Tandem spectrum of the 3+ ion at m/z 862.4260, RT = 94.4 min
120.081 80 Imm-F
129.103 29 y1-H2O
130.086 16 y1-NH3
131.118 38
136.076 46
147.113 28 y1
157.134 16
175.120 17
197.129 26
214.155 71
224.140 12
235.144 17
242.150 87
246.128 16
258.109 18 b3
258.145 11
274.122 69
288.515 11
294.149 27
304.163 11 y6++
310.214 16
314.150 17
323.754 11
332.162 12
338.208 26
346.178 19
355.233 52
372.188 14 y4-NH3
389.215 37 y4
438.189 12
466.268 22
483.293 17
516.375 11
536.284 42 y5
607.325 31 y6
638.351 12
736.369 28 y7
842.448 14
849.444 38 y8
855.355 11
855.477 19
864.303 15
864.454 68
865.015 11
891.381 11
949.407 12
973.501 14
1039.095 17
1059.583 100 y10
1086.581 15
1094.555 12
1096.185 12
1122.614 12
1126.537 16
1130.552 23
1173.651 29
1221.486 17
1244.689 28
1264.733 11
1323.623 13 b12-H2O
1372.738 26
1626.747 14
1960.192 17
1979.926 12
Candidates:
  [+42.0106]-GTGQDIDDRIVEANPLLEAFGNAK (0.90)
Elemental formula: C111H177N31O40; Backbone bonds with an ion: 8 of 23; Neutral mass: 2584.256 Da; Stretches of unproven order: G1-G3, Q4-N14, P15-L16, G21-A23

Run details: The sample is from Homo sapiens. The sample: clinical group: histologically normal; time: adult; material: platelets; extract: SDS-PAGE gel protein fractionation; method: gel fractionation, LTQ Orbitrap Elite; fraction: 14. The technique used to fragment the peptides was HCD.